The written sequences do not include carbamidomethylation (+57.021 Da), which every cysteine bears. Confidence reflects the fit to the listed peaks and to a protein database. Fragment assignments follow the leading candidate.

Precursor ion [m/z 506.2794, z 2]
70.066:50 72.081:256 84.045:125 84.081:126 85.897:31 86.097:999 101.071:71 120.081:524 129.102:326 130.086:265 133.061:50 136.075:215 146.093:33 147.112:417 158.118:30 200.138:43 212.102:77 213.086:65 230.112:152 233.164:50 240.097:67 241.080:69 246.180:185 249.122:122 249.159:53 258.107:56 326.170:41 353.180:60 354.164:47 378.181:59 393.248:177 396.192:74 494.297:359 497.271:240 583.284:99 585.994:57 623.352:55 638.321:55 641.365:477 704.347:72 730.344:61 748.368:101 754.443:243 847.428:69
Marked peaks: 147.112 is y1 +K | 246.180 is y2 +V | 393.248 is y3 +F | 494.297 is y4 +T | 641.365 is y5 +F | 754.443 is y6 +I | 258.107 is b2 +QE | 129.102 is y1-H2O | 130.086 is y1-NH3 | 623.352 is y5-H2O | 240.097 is b2-H2O | 241.080 is b2-NH3 | 353.180 is b3-H2O | 354.164 is b3-NH3 | 748.368 is b6-H2O | 847.428 is b7-H2O | 101.071 is a1 | 230.112 is a2 | 497.271 is precursor-H2O++ | 249.122 is int FT | 378.181 is int FTF-H2O | 396.192 is int FTF | 72.081 is imm. V | 84.045 is imm. E-H2O | 84.081 is imm. K-NH3 | 86.097 is imm. L/I | 120.081 is imm. F
Best match: QEIFTFVK
Est. probability: 0.99
Precursor mass error: +0.6 ppm | Cleavages seen: 6 of 7 | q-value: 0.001 | Stretches of unproven order: Q1-E2

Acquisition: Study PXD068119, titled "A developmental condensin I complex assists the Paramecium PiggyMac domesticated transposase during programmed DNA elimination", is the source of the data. The analysed material came from Paramecium tetraurelia. The digestion used trypsin. The peptides were measured on timsTOF Pro 2.